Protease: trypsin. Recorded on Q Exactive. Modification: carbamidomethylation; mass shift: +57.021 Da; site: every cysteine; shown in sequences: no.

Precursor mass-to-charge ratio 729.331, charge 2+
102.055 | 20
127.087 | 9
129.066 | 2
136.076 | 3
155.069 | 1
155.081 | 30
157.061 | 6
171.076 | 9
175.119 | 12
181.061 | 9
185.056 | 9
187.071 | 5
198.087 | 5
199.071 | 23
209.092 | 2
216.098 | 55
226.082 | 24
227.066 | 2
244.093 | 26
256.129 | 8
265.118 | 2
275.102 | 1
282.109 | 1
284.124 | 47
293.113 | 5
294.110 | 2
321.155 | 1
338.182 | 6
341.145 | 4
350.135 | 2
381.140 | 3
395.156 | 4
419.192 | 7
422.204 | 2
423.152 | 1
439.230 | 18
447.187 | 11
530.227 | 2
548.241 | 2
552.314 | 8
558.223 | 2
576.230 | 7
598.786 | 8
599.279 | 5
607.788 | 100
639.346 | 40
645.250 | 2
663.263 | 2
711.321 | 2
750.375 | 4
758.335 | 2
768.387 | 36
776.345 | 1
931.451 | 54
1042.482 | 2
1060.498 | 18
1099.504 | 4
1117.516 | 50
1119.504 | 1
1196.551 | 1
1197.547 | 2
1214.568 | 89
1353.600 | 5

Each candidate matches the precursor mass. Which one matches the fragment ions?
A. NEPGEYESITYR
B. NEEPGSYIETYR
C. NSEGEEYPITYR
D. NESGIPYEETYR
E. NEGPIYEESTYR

Answer: A

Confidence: almost certain
Annotated peaks: [(175.119, "y1"), (338.182, "y2"), (439.230, "y3"), (552.314, "y4"), (639.346, "y5"), (768.387, "y6"), (931.451, "y7"), (1060.498, "y8"), (1117.516, "y9"), (1214.568, "y10"), (607.788, "y10++"), (244.093, "b2"), (341.145, "b3"), (321.155, "y2-NH3"), (422.204, "y3-NH3"), (750.375, "y6-H2O"), (1042.482, "y8-H2O"), (1099.504, "y9-H2O"), (1196.551, "y10-H2O"), (1197.547, "y10-NH3"), (598.786, "y10-H2O++"), (599.279, "y10-NH3++"), (226.082, "b2-H2O"), (227.066, "b2-NH3"), (381.140, "b4-NH3"), (216.098, "a2"), (127.087, "int(PG-CO)"), (155.081, "int(PG)"), (187.071, "int(GE)"), (265.118, "int(TY)"), (275.102, "int(EY-H2O)"), (284.124, "int(EPG)"), (293.113, "int(EY)"), (350.135, "int(GEY)"), (447.187, "int(PGEY)"), (576.230, "int(PGEYE)"), (663.263, "int(PGEYES)"), (102.055, "Imm-E"), (136.076, "Imm-Y")]